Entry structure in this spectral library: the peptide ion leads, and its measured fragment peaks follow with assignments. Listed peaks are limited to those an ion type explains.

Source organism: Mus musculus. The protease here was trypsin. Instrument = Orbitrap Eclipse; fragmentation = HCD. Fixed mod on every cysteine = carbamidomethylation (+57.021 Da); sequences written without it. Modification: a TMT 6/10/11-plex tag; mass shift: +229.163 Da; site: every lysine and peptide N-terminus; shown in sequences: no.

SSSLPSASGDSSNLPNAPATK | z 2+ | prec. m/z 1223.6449
141.102 31 int AP-CO
167.081 89 int PS-H2O
169.097 49 int AP
184.108 38 int PN-CO
185.092 44 int PS
212.103 179 int PN
230.170 955 intact tag
238.118 100 int PSA-H2O
256.129 42 int PSA
260.088 54 int SGD
270.145 47 int PAT
283.140 133 int PNA
289.207 125 a1
317.202 267 b1
343.161 36 int PSAS
347.119 30 int SGDS
376.239 183 a2
376.276 334 y1
386.223 55 b2-H2O
404.234 407 b2
463.271 533 a3
473.255 239 b3-H2O
477.323 272 y2
491.266 999 b3
515.209 93 int PSASGD
548.360 69 y3
576.355 463 a4
586.339 79 b4-H2O
604.350 564 b4
627.402 55 y4-H2O
645.413 560 y4
701.402 33 b5
716.450 134 y5
760.439 50 a6
770.423 45 b6-H2O
788.434 134 b6
813.466 27 y6-NH3
830.492 30 y6
831.478 44 a7
841.460 48 b7-H2O
859.471 55 b7
927.544 136 y7
946.501 31 b8
947.506 31 b8 iso1
1118.550 56 b10
1119.552 64 b10 iso1
1406.656 55 b13
Match confidence: 0.99

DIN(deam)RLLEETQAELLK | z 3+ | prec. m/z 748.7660
230.113 69 int TQ
230.170 849 intact tag
345.197 231 b1
365.208 122 b4²⁺
376.276 999 y1
413.237 60 b5-NH3²⁺
458.281 69 b2
478.291 68 b6²⁺
489.359 480 y2
542.814 111 b7²⁺
573.308 270 b3
602.443 365 y3
607.335 121 b8²⁺
657.858 133 b9²⁺
712.382 185 b4-NH3
721.888 362 b10²⁺
731.486 205 y4
742.762 67 precursor-H2O³⁺
743.093 104 precursor-NH3³⁺
757.407 173 b11²⁺
802.522 241 y5
821.927 418 b12²⁺
825.466 264 b5-NH3
836.494 117 y12²⁺
878.468 120 b13²⁺
913.555 92 y6-NH3
938.550 149 b6-NH3
950.549 90 y14²⁺
1031.629 108 y7
1067.591 94 b7-NH3
1160.671 91 y8
1213.661 63 b8
1642.845 95 b12
Match confidence: 0.99

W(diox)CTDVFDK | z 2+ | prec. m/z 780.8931
120.081 53 Imm-F
230.170 999 intact tag
359.102 25 int CTD-H2O
376.275 478 y1
377.112 48 int CTD
448.239 268 b1
491.302 96 y2
608.269 62 b2
638.370 99 y3
737.439 85 y4
806.334 25 b4-H2O
824.343 292 b4
852.464 28 y5
923.411 55 b5
953.513 31 y6
1070.476 32 b6
1113.542 85 y7
1185.505 85 b7
Match confidence: 0.90